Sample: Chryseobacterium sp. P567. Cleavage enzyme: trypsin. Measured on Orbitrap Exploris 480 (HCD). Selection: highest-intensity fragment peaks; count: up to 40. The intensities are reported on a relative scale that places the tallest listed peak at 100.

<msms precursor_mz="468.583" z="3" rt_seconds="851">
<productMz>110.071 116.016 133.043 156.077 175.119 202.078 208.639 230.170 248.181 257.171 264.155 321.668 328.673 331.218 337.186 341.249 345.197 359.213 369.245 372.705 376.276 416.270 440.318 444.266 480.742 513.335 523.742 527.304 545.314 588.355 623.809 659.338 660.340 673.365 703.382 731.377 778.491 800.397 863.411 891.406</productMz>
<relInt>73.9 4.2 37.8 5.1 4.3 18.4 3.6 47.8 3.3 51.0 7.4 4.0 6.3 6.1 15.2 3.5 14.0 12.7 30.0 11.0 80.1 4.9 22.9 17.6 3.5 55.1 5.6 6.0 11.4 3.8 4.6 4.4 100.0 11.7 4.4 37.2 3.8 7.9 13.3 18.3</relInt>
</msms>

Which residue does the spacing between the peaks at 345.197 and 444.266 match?
Measured gap 99.069 versus residue mass 99.068: a match to valine (V).

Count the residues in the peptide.
Its length is 8 residues.

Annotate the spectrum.
y1 +K[TMT6plex] at 376.28, y2 +H at 513.34, y2++ at 257.17, y3 +C[Carbamidomethyl] at 673.37, y3++ at 337.19, y4++ +A at 372.71, y6++ +TD at 480.74, b1 +[TMT6plex]-D at 345.20, b2 +V at 444.27, b3 +T at 545.31, b4 +D at 660.34, b5 +A at 731.38, b6 +C[Carbamidomethyl] at 891.41, y3-NH3++ at 328.67, b3-H2O at 527.30, a2 at 416.27, a5 at 703.38, a6 at 863.41, imm(H) at 110.07, imm(C(cam)) at 133.04, tag ion at 230.17

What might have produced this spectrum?
[TMT6plex]-DVTDAC[Carbamidomethyl]HK[TMT6plex]
Posterior probability: 0.99

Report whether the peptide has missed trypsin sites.
Missed sites: 0.

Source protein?
Fumarate hydratase class I (EG352_13945, A0A5R9PQG4, Chryseobacterium indologenes), residues 464 to 471.

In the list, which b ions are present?
b1, b2, b3, b4, b5 and b6.